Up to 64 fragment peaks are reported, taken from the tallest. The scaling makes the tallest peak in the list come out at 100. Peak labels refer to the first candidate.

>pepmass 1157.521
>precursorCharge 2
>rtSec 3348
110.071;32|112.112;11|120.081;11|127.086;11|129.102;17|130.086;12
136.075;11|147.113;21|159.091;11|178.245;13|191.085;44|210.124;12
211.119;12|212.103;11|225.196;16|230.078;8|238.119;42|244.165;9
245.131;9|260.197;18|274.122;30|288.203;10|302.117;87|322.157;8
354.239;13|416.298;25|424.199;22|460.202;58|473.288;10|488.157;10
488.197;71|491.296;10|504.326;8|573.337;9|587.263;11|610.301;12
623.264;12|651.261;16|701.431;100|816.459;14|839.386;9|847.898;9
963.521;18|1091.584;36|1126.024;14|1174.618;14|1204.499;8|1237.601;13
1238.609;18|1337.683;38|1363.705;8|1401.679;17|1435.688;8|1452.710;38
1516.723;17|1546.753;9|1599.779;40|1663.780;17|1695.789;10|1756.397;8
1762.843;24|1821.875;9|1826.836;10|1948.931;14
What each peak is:
y1 +K	147.113
y2 +L	260.197
y3 +R	416.298
y6 +GLD	701.431
y7 +D	816.459
y8 +F	963.521
y10 +GA	1091.584
y11 +M[Oxidation]	1238.609
y12 +Y	1401.679
y13 +D	1516.723
y14 +F	1663.780
y15 +Y	1826.836
b2 +[Acetyl]-MQ	302.117
b3 +W	488.197
b4 +Y	651.261
y1-H2O	129.102
y1-NH3	130.086
y11-CH4SO	1174.618
y12-CH4SO	1337.683
y13-CH4SO	1452.710
y14-CH4SO	1599.779
y15-CH4SO	1762.843
y16-CH4SO	1948.931
a2	274.122
a3	460.202
a4	623.264
imm F	120.081
imm Y	136.075
imm W	159.091
Peptide: [Acetyl]-MQWYFDYM[Oxidation]GAFDGLDRLK (85%)
Bonds covered: 13 of 17 | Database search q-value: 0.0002 | Measured neutral mass: 2313.027 Da | Order not shown by the fragments: M1-Q2, G9-A10, G13-D15

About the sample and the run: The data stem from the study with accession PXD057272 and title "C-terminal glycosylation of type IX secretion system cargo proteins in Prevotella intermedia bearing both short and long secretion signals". The sample originates from Prevotella intermedia ATCC 25611 = DSM 20706. Sample details: strain: ATCC 25611; medium: brain-heart infusion and tryptic soy broth with hemin, vitamin K and cysteine; time: 24 h growth. The peptides come from proteins digested with trypsin. Spectra were acquired on Orbitrap Fusion Lumos.